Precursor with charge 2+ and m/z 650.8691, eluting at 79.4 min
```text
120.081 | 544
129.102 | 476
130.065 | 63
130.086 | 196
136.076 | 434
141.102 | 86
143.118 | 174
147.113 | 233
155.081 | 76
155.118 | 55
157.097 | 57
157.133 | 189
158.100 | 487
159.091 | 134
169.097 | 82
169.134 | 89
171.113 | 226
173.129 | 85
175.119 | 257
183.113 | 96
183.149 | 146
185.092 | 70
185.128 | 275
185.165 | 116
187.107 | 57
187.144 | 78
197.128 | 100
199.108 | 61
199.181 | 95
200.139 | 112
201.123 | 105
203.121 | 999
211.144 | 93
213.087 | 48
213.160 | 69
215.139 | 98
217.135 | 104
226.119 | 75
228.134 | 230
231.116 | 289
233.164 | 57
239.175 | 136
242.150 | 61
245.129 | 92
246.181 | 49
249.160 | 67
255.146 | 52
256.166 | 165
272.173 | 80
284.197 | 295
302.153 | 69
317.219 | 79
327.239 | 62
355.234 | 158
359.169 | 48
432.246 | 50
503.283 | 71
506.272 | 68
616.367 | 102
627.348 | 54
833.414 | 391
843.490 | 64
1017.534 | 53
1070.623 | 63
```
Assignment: MVAGVNILADAVK
Confidence: almost certain, 99%
Precursor mass error: +1.2 ppm; Share of listed intensity explained: 31%; Bonds covered: 9 of 12; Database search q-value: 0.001; Protein: Chaperonin GroEL (groEL, A0A285C1H2); Protein positions: 16-28; Neutral mass: 1299.724 Da; Stretches of unproven order: M1-V2, G4-V5, N6-I7
Fragment assignments: y1-H2O (129.102) | y1-NH3 (130.086) | y1 (147.113) | a2 (203.121) | VAG internal (228.134) | b2 (231.116) | y2 (246.181) | b3 (302.153) | y3 (317.219) | y4 (432.246) | y5 (503.283) | y6 (616.367) | y8 (843.490) | y11 (1070.623)

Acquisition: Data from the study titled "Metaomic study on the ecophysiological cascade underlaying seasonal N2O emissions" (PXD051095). Sample details: organism: wastewater treatment plant microbial community; extract: total protein, tryptic peptides. Digestion enzyme: trypsin. How were the spectra acquired? On Q Exactive Plus, using HCD.